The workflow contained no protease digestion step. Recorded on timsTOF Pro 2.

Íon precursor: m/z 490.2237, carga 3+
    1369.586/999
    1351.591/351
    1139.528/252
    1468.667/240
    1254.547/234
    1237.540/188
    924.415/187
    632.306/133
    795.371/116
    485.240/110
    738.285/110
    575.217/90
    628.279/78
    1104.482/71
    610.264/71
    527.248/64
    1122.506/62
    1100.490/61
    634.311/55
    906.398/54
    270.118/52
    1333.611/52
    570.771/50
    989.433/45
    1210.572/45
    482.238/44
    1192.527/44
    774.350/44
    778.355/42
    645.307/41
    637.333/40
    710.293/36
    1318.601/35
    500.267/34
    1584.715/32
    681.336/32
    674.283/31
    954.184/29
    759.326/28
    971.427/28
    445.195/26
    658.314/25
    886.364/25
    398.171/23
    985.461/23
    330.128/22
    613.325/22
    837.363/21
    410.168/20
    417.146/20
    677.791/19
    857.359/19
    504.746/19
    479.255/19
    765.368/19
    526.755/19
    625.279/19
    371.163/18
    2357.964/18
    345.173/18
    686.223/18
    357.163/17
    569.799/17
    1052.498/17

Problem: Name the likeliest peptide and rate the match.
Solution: {"VDDSKEYFSKHN": "secure"}

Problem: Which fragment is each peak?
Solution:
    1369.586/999 y11
    1351.591/351 y11-H2O
    1139.528/252 y9
    1468.667/240 parent
    1254.547/234 y10
    1237.540/188 y10-NH3
    924.415/187 y7
    632.306/133 y5
    795.371/116 y6
    485.240/110 y4
    738.285/110 unknown
    575.217/90 unknown
    628.279/78 unknown
    1104.482/71 unknown
    610.264/71 unknown
    527.248/64 b5-H2O
    1122.506/62 y9-NH3
    1100.490/61 unknown
    634.311/55 unknown
    906.398/54 y7-H2O
    270.118/52 y2
    1333.611/52 unknown
    570.771/50 unknown
    989.433/45 unknown
    1210.572/45 unknown
    482.238/44 unknown
    1192.527/44 unknown
    774.350/44 unknown
    778.355/42 y6-NH3
    645.307/41 unknown
    637.333/40 unknown
    710.293/36 unknown
    1318.601/35 b11-H2O
    500.267/34 unknown
    1584.715/32 unknown
    681.336/32 unknown
    674.283/31 b6
    954.184/29 unknown
    759.326/28 unknown
    971.427/28 unknown
    445.195/26 unknown
    658.314/25 unknown
    886.364/25 unknown
    398.171/23 internal YFS
    985.461/23 unknown
    330.128/22 b3
    613.325/22 unknown
    837.363/21 b7
    410.168/20 b7-H2O++
    417.146/20 b4
    677.791/19 unknown
    857.359/19 unknown
    504.746/19 unknown
    479.255/19 unknown
    765.368/19 unknown
    526.755/19 y8++
    625.279/19 unknown
    371.163/18 unknown
    2357.964/18 unknown
    345.173/18 internal SKE
    686.223/18 unknown
    357.163/17 unknown
    569.799/17 unknown
    1052.498/17 y8

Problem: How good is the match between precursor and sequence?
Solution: The error is -9.4 ppm relative to the theoretical m/z of 490.2283.